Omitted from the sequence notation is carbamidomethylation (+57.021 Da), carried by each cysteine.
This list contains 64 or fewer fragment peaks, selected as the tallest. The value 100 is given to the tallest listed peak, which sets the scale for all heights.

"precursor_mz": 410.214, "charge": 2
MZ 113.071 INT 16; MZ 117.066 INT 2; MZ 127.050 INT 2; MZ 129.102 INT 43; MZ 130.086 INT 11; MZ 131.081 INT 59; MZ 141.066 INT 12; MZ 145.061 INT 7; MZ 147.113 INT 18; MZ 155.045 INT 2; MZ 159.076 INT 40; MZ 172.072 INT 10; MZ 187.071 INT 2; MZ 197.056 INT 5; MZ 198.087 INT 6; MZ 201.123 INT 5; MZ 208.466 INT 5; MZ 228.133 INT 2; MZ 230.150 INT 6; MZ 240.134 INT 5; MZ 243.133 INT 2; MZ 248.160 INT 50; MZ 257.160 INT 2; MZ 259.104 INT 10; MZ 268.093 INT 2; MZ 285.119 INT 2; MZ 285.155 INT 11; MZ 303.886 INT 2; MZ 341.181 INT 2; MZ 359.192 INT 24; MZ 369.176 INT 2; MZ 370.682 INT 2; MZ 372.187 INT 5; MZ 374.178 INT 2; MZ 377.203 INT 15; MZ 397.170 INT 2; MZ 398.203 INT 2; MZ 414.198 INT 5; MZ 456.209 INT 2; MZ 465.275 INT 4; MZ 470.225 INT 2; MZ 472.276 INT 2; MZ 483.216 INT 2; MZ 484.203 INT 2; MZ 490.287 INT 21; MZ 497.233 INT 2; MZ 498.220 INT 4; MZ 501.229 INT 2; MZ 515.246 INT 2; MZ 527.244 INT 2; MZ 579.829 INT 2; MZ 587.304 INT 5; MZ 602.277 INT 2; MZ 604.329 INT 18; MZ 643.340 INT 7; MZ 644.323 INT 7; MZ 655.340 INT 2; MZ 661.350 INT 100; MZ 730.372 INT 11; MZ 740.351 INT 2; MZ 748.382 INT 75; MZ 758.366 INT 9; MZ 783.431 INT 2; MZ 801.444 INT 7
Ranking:
- ASGNLETK	almost certain
Modifications: none
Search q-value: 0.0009
Protein's organism: Homo sapiens
Measured neutral mass: 818.413 Da
Order not shown by the fragments: none
Peak identities: 117.066 internal SG-CO, 127.050 internal SG-H2O, 129.102 y1-H2O, 130.086 y1-NH3, 131.081 a2, 141.066 b2-H2O, 145.061 internal SG, 147.113 y1, 159.076 b2, 172.072 internal GN, 198.087 b3-H2O, 228.133 internal NL, 230.150 y2-H2O, 243.133 internal LE, 248.160 y2, 259.104 internal SGN, 285.155 internal GNL, 359.192 y3-H2O, 372.187 internal SGNL, 377.203 y3, 414.198 internal GNLE, 472.276 y4-H2O, 490.287 y4, 587.304 y5-NH3, 604.329 y5, 643.340 y6-H2O, 644.323 y6-NH3, 661.350 y6, 730.372 y7-H2O, 748.382 y7

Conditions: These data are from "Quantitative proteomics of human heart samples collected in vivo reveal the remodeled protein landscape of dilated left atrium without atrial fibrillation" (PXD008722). Organism: Homo sapiens. Experimental condition: material: right atrium biopsy; clinical group: mitral valve regurgitation; fraction: 6. Digestion was done with trypsin. Fragmentation by HCD; spectra measured on Q Exactive.